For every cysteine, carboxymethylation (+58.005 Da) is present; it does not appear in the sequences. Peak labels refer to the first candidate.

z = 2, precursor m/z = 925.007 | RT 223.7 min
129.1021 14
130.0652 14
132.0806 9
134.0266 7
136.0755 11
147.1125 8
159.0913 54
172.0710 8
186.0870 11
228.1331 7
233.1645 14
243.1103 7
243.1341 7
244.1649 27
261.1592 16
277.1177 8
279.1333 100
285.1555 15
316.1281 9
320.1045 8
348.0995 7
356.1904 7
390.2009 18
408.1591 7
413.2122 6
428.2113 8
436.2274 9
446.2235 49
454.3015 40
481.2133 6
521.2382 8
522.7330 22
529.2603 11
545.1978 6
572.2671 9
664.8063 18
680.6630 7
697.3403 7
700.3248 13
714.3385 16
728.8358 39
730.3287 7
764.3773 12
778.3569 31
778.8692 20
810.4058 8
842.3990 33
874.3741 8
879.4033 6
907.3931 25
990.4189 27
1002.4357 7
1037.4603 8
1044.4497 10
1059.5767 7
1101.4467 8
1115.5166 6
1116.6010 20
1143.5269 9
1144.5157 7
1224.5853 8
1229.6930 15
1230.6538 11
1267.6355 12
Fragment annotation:
- 147.1125: y1
- 244.1649: y2
- 454.3015: y4
- 1059.5767: y10
- 1116.6010: y11
- 1229.6930: y12
- 261.1592: b2
- 390.2009: b3
- 521.2382: b4
- 129.1021: y1-H2O
- 233.1645: a2
- 136.0755: immonium Y
Proposed peptides:
  LFEMVLGSAAYNVPLPK	probable, 90%
Modified residues: none; Elemental formula: C87H137N19O23S; Calculated monoisotopic mass: 1847.9855 Da; Bond coverage: 9 of 16; Protein: MICOS complex subunit MIC60 (IMMT, U3CNY6); Protein positions: 85-101; Organism: Callithrix jacchus

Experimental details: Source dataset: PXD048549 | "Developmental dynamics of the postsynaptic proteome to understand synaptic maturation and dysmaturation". Species in the dataset: Callithrix jacchus and Mus musculus. Conditions of this sample: health: normal; time: adult; extract: postsynaptic density fraction. The proteins were cleaved with trypsin. Precursors were fragmented using HCD; instrument: Q Exactive HF-X.